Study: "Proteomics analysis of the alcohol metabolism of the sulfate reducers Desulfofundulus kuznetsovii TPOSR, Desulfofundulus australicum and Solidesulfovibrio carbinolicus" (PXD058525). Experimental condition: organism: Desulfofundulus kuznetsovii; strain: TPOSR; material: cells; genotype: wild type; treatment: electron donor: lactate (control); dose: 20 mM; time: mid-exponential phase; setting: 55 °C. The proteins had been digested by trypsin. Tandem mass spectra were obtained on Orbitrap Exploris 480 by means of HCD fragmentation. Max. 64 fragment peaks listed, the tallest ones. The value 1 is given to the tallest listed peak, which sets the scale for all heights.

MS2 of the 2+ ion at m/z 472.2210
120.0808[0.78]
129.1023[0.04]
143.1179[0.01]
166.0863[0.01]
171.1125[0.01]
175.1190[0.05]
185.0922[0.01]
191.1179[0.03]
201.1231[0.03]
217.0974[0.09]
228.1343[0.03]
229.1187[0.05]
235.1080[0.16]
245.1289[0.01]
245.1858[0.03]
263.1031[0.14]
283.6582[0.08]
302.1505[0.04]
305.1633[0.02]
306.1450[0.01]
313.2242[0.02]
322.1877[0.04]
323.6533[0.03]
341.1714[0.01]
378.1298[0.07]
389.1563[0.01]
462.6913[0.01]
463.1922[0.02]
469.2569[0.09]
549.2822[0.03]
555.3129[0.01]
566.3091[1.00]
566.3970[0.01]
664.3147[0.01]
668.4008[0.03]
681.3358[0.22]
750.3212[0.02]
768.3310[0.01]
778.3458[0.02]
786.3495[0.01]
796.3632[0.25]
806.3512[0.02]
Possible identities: {"FDDPFFR": "high, 99%"}
Modified residues: none
Molecular formula: C46H58N10O12
Explained intensity: 83%
Bonds covered: 6 of 6
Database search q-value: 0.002
Precursor neutral mass: 942.427 Da
Peptide ends: one end was not made by the enzyme
Residues whose order the peaks leave open: none
Matched peaks:
120.0808[0.78] [imm F]
129.1023[0.04] [?]
143.1179[0.01] [?]
166.0863[0.01] [?]
171.1125[0.01] [?]
175.1190[0.05] [y(1)]
185.0922[0.01] [?]
191.1179[0.03] [?]
201.1231[0.03] [?]
217.0974[0.09] [?]
228.1343[0.03] [?]
229.1187[0.05] [?]
235.1080[0.16] [a(2)]
245.1289[0.01] [int PF]
245.1858[0.03] [?]
263.1031[0.14] [b(2)]
283.6582[0.08] [y(4)^2]
302.1505[0.04] [?]
305.1633[0.02] [y(2)-NH3]
306.1450[0.01] [?]
313.2242[0.02] [?]
322.1877[0.04] [y(2)]
323.6533[0.03] [?]
341.1714[0.01] [y(5)^2]
378.1298[0.07] [b(3)]
389.1563[0.01] [?]
462.6913[0.01] [?]
463.1922[0.02] [?]
469.2569[0.09] [y(3)]
549.2822[0.03] [y(4)-NH3]
555.3129[0.01] [?]
566.3091[1.00] [y(4)]
566.3970[0.01] [?]
664.3147[0.01] [y(5)-NH3]
668.4008[0.03] [?]
681.3358[0.22] [y(5)]
750.3212[0.02] [?]
768.3310[0.01] [?]
778.3458[0.02] [y(6)-H2O]
786.3495[0.01] [?]
796.3632[0.25] [y(6)]
806.3512[0.02] [?]